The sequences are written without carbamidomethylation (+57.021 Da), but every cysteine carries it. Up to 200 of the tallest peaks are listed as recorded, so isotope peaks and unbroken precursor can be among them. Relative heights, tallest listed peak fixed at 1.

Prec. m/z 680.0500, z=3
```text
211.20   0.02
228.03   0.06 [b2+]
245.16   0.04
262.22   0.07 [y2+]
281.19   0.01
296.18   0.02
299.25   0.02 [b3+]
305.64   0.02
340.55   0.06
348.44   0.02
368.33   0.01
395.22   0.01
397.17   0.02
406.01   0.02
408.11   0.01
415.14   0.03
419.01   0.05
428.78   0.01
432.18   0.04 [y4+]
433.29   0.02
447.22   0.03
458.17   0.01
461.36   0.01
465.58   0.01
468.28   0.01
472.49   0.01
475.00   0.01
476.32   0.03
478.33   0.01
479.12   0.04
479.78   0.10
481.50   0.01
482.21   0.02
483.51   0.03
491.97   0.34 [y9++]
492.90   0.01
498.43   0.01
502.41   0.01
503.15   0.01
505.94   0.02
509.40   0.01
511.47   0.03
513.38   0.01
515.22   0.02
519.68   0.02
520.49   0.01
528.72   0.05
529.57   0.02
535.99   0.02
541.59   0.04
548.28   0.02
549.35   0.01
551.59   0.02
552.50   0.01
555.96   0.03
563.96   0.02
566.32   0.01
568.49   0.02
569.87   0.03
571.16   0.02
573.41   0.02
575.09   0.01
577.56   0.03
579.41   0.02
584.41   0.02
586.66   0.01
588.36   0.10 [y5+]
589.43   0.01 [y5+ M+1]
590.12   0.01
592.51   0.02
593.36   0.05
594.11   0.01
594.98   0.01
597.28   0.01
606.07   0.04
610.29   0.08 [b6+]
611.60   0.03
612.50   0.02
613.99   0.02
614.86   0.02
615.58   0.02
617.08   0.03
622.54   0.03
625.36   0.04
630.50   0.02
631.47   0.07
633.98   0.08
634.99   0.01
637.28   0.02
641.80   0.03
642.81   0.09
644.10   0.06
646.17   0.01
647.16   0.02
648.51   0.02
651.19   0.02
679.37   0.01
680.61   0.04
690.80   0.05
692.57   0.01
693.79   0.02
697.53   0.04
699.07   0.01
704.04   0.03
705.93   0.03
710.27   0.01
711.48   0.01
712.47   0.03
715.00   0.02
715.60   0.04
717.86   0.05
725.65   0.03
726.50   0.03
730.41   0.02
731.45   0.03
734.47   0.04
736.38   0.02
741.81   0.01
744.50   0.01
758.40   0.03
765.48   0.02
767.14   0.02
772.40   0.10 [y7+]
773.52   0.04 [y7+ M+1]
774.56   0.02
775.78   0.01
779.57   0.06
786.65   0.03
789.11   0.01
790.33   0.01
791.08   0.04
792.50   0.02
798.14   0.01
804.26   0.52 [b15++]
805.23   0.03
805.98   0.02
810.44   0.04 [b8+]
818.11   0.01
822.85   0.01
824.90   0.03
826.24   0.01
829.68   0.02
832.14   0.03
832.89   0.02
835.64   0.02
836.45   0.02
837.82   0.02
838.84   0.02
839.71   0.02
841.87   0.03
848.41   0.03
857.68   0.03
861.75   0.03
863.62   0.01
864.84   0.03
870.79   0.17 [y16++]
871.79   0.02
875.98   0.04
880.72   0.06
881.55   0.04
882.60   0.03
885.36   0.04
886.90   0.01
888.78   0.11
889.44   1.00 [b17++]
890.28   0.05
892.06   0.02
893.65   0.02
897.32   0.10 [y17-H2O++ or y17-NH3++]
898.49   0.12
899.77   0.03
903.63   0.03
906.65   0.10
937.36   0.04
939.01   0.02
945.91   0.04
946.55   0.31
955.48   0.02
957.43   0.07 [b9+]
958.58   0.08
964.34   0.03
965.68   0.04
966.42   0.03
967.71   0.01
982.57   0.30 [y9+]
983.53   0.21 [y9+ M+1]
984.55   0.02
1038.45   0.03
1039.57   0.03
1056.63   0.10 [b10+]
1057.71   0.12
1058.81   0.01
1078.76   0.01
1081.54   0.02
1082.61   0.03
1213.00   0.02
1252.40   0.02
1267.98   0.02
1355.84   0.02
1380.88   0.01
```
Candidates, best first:
1. VQAPTLSIM[Oxidation]VPLLARGLNE	0.99
PTMs: oxidation on M9
Formula: C90H156N24O27S
Calculated monoisotopic mass: 2037.1292 Da
Precursor mass error: -0.5 ppm
Bonds covered: 10 of 18
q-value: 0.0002
Protein: Elongation factor 3 (tef3, O94489)
Precursor neutral mass: 2037.128 Da
Order not fixed by the main ion series: V1-Q2, P4-L6, S7-I8, P11-L12, L13-A14, G16-L17, N18-E19

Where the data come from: Organism: Schizosaccharomyces pombe OY26. The sample: strain: oy26; material: whole cell lysate; extract: in-gel digest with GluC. The proteins had been digested by Glu-C. Instrument: LTQ Orbitrap Elite (fragmentation by CID). Low-resolution MS/MS; allow 0.5 m/z on fragment masses.